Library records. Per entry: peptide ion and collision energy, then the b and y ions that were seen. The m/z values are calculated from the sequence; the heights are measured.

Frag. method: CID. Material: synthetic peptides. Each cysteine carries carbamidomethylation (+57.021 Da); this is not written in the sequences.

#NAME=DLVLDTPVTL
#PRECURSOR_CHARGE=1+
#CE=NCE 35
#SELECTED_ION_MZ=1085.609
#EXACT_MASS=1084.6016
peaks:
	328.187, 3 b3
	429.271, 52 y4
	441.271, 2 b4
	530.318, 19 y5
	556.298, 3 b5
	645.345, 8 y6
	657.345, 73 b6
	754.398, 5 b7
	758.429, 23 y7
	853.467, 57 b8
	857.498, 10 y8
	954.514, 100 b9
	970.582, 3 y9
$$$$

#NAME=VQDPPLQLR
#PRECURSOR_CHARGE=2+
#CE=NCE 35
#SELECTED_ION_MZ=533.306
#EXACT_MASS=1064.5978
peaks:
	175.119, 2 y1
	228.134, 29 b2
	288.203, 4 y2
	343.161, 44 b3
	362.229, 24 y6^2
	416.262, 6 y3
	419.743, 6 y7^2
	440.214, 9 b4
	483.772, 8 y8^2
	626.398, 6 y5
	650.351, 4 b6
	723.451, 91 y6
	778.409, 2 b7
	838.478, 100 y7
	891.493, 2 b8
$$$$

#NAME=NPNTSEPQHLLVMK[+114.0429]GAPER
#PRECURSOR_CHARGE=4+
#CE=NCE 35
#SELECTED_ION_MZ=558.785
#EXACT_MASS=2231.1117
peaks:
	175.119, 2 y1
	201.111, 3 y3^2
	212.103, 4 b2
	301.489, 1 y7^3
	304.162, 2 y2
	326.146, 3 b3
	334.511, 1 y8^3
	372.206, 2 y9^3
	386.209, 16 y6^2
	401.214, 39 y3
	409.901, 5 y10^3
	427.194, 5 b4
	451.729, 19 y7^2
	455.587, 3 y11^3
	472.251, 12 y4
	498.273, 3 y12^3
	501.263, 19 y8^2
	503.223, 9 b9^2
	514.226, 7 b5
	529.273, 62 y5
	530.624, 100 y13^3
	568.623, 4 b14^3
	573.638, 7 y14^3
	587.630, 4 b15^3
	602.649, 16 y15^3
	611.309, 16 b16^3
	614.348, 6 y10^2
	616.307, 20 b11^2
	636.332, 22 y16^3
	643.268, 7 b6
	665.841, 23 b12^2
	674.346, 11 y17^3
	682.877, 5 y11^2
	686.674, 5 b18^3
	706.697, 4 y18^3
	731.361, 22 b13^2
	740.321, 4 b7
	746.906, 8 y12^2
	771.411, 5 y6
	795.433, 9 y13^2
	852.430, 2 b14^2
	859.954, 2 y14^2
	902.451, 3 y7
	903.470, 3 y15^2
	916.460, 2 b16^2
	1001.520, 2 y8
	1011.015, 1 y17^2
	1114.604, 1 y9
$$$$

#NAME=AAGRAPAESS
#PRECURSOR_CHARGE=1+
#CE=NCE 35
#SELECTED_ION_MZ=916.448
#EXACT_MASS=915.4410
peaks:
	356.204, 29 b4
	427.241, 11 b5
	490.214, 17 y5
	561.251, 10 y6
	595.331, 3 b7
	717.353, 5 y7
	724.374, 100 b8
	774.374, 9 y8
	811.406, 34 b9
	845.411, 2 y9
$$$$

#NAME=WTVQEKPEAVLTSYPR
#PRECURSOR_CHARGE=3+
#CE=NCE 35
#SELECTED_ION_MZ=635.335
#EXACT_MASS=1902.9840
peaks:
	272.172, 3 y2
	288.134, 4 b2
	312.161, 1 y5^2
	368.703, 4 y6^2
	386.703, 2 b6^2
	387.203, 1 b3
	418.237, 2 y7^2
	435.235, 10 y3
	453.756, 1 y8^2
	499.751, 3 b8^2
	515.261, 6 b4
	518.277, 4 y9^2
	522.267, 24 y4
	535.269, 3 b9^2
	566.803, 5 y10^2
	584.803, 14 b10^2
	623.315, 100 y5
	641.346, 2 b11^2
	644.304, 6 b5
	691.869, 8 b12^2
	695.372, 7 y12^2
	735.385, 2 b13^2
	736.399, 24 y6
	759.402, 29 y13^2
	772.399, 5 b6
	808.936, 47 y14^2
	816.917, 1 b14^2
	835.467, 5 y7
	859.460, 16 y15^2
	865.443, 2 b15^2
	869.452, 2 b7
	906.504, 2 y8
	1035.547, 1 y9
	1069.531, 2 b9
	1168.600, 4 b10
$$$$

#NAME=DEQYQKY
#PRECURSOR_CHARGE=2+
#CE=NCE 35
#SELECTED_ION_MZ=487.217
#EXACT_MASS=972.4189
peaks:
	182.081, 86 y1
	245.077, 53 b2
	310.176, 82 y2
	365.182, 20 y5^2
	373.135, 43 b3
	396.680, 41 b6^2
	429.703, 6 y6^2
	438.235, 34 y3
	536.199, 42 b4
	601.298, 79 y4
	664.257, 87 b5
	729.357, 71 y5
	792.352, 100 b6
$$$$

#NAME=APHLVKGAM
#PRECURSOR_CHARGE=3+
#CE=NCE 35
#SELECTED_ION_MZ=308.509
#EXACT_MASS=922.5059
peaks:
	150.058, 4 y1
	259.658, 2 b5^2
	278.117, 7 y3
	323.705, 2 b6^2
	378.215, 4 y7^2
	387.735, 16 b8^2
	406.212, 5 y4
	419.240, 1 b4
	426.742, 100 y8^2
	505.280, 2 y5
	518.309, 1 b5
$$$$

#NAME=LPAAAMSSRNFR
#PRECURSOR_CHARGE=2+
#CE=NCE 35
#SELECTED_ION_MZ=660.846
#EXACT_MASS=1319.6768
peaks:
	211.144, 12 b2
	282.181, 20 b3
	322.187, 14 y2
	353.218, 20 b4
	383.701, 8 y6^2
	424.255, 27 b5
	436.230, 40 y3
	443.234, 15 b9^2
	449.222, 5 y7^2
	484.740, 16 y8^2
	500.256, 6 b10^2
	520.259, 22 y9^2
	555.296, 36 b6
	573.790, 21 b11^2
	592.331, 15 y4
	604.304, 87 y11^2
	642.328, 100 b7
	679.363, 5 y5
	729.360, 4 b8
	766.395, 21 y6
	885.461, 32 b9
	897.436, 17 y7
	968.473, 13 y8
	999.504, 20 b10
	1039.510, 9 y9
	1110.547, 14 y10
	1146.572, 67 b11
	1207.600, 2 y11
$$$$

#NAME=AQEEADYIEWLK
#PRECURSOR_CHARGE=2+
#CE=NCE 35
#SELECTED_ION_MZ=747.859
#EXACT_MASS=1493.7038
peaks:
	260.197, 6 y2
	329.146, 11 b3
	446.276, 28 y3
	458.188, 10 b4
	529.225, 11 b5
	575.319, 57 y4
	644.252, 14 b6
	648.311, 4 y10^2
	688.403, 30 y5
	712.341, 5 y11^2
	807.316, 13 b7
	851.466, 32 y6
	920.400, 30 b8
	966.493, 54 y7
	1037.530, 56 y8
	1049.442, 20 b9
	1166.573, 44 y9
	1235.521, 14 b10
	1295.615, 100 y10
	1348.606, 18 b11
$$$$

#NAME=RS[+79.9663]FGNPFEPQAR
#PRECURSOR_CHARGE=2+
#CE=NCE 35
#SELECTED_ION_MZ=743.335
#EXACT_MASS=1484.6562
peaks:
	246.156, 2 y2
	324.107, 9 b2
	370.150, 3 b6^2
	374.215, 1 y3
	471.175, 100 b3
	528.197, 4 b4
	581.786, 1 y10^2
	600.310, 12 y5
	620.761, 2 b10^2
	642.240, 44 b5
	656.280, 1 b11^2
	665.285, 2 y11^2
	844.431, 62 y7
	886.361, 10 b7
	958.474, 7 y8
	1015.403, 54 b8
	1162.564, 15 y10
	1240.515, 2 b10
	1311.552, 5 b11
	1329.562, 2 y11
$$$$

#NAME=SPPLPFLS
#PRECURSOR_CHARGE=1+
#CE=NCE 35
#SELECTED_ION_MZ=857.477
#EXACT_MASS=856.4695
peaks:
	282.145, 2 b3
	395.229, 18 b4
	463.255, 100 y4
	492.282, 4 b5
	576.339, 3 y5
	639.350, 16 b6
	673.392, 50 y6
	752.434, 99 b7
	770.445, 11 y7
$$$$

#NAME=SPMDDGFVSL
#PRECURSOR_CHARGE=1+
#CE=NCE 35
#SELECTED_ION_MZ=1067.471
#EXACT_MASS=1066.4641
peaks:
	431.159, 17 b4
	522.292, 2 y5
	546.186, 21 b5
	603.208, 10 b6
	637.319, 3 y6
	750.276, 38 b7
	752.346, 4 y7
	849.345, 100 b8
	883.387, 4 y8
	936.377, 31 b9
	980.439, 3 y9
$$$$

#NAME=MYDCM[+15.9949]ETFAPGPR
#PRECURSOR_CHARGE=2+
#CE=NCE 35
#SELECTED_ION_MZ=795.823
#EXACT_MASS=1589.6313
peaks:
	272.172, 1 y2
	295.111, 2 b2
	329.193, 3 y3
	410.138, 3 b3
	426.246, 100 y4
	497.283, 61 y5
	511.242, 2 y9^2
	570.169, 2 b4
	591.258, 5 y10^2
	644.352, 20 y6
	648.771, 14 y11^2
	717.204, 3 b5
	730.303, 8 y12^2
	745.399, 17 y7
	846.247, 8 b6
	874.442, 12 y8
	947.294, 6 b7
	1021.477, 10 y9
	1094.363, 23 b8
	1165.400, 47 b9
	1181.508, 6 y10
	1262.453, 2 b10
	1296.535, 14 y11
$$$$

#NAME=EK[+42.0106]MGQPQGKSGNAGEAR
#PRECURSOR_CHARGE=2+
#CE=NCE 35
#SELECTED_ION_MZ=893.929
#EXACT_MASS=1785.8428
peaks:
	300.155, 1 b2
	431.196, 4 b3
	432.220, 3 y4
	503.257, 5 y5
	586.294, 10 y12^2
	616.276, 8 b5
	617.300, 5 y6
	642.804, 2 b12^2
	674.322, 11 y7
	678.322, 5 b13^2
	744.355, 21 y15^2
	761.354, 30 y8
	829.407, 15 y16^2
	841.387, 9 b7
	946.470, 23 y10
	1026.504, 3 b9
	1074.529, 3 y11
	1113.536, 2 b10
	1170.557, 1 b11
	1171.581, 100 y12
	1284.600, 1 b12
	1299.640, 2 y13
	1355.637, 1 b13
	1356.661, 7 y14
	1487.702, 4 y15
	1541.701, 4 b15
$$$$